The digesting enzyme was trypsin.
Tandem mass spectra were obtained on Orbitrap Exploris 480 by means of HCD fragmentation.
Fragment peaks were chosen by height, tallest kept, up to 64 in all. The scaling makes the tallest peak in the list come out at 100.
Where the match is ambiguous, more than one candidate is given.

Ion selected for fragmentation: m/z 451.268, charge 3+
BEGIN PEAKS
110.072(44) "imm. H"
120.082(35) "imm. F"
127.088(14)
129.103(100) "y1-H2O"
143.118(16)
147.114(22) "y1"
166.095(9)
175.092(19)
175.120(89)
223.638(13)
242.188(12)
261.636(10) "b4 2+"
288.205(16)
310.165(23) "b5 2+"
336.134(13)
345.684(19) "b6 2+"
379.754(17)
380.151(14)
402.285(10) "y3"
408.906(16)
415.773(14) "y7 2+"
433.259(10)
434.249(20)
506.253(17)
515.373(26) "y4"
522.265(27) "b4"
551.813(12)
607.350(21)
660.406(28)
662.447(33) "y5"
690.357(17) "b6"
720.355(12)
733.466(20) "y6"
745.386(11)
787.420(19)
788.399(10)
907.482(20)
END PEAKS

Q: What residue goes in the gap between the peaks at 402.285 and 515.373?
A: The step is 113.088; leucine or isoleucine (L/I) has residue mass 113.084 and matches it.

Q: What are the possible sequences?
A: {"HRPMPAFIVRK": 0.99}

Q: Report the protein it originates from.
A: Orotate phosphoribosyltransferase (pyrE, A0A4P6HPZ9, Solidesulfovibrio carbinolicus), residues 94 to 104.

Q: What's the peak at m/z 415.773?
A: The peak at m/z 415.773 is the ion y7 2+, which here means the last 7 residues (PAFIVRK), charge 2+.